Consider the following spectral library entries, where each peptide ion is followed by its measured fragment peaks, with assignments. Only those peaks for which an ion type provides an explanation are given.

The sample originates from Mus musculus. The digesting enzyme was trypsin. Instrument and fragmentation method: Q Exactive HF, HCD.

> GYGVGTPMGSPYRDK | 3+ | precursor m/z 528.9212
1) Ion at 1050.502, int. 46 "y9"
2) Ion at 953.447, int. 15 "y8"
3) Ion at 822.411, int. 31 "y7"
4) Ion at 682.833, int. 13 "y13(2+)"
5) Ion at 678.357, int. 22 "y5"
6) Ion at 604.790, int. 13 "y11(2+)"
7) Ion at 595.783, int. 10 "y11-18(2+)"
8) Ion at 525.755, int. 56 "y9(2+)"
9) Ion at 278.114, int. 22 "b3"
10) Ion at 221.092, int. 23 "b2"
11) Ion at 193.097, int. 100 "a2"
12) Ion at 185.092, int. 13 "int. SP"
13) Ion at 157.097, int. 13 "int. GV"
14) Ion at 147.113, int. 21 "y1"
15) Ion at 136.076, int. 62 "imm. Y"
16) Ion at 130.087, int. 12 "y1-17"
17) Ion at 129.102, int. 41 "y1-18"
18) Ion at 104.053, int. 10 "imm. M"
Match confidence: 99%

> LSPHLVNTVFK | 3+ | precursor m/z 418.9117
1) Ion at 820.494, int. 10 "y7"
2) Ion at 707.402, int. 10 "y6"
3) Ion at 479.279, int. 22 "y8(2+)"
4) Ion at 294.181, int. 14 "y2"
5) Ion at 201.123, int. 11 "b2"
6) Ion at 197.128, int. 32 "y3(2+)"
7) Ion at 173.128, int. 15 "a2"
8) Ion at 147.113, int. 55 "y1"
9) Ion at 130.086, int. 22 "y1-17"
10) Ion at 129.102, int. 45 "y1-18"
11) Ion at 120.081, int. 100 "imm. F"
12) Ion at 110.071, int. 14 "imm. H"
Match confidence: 99%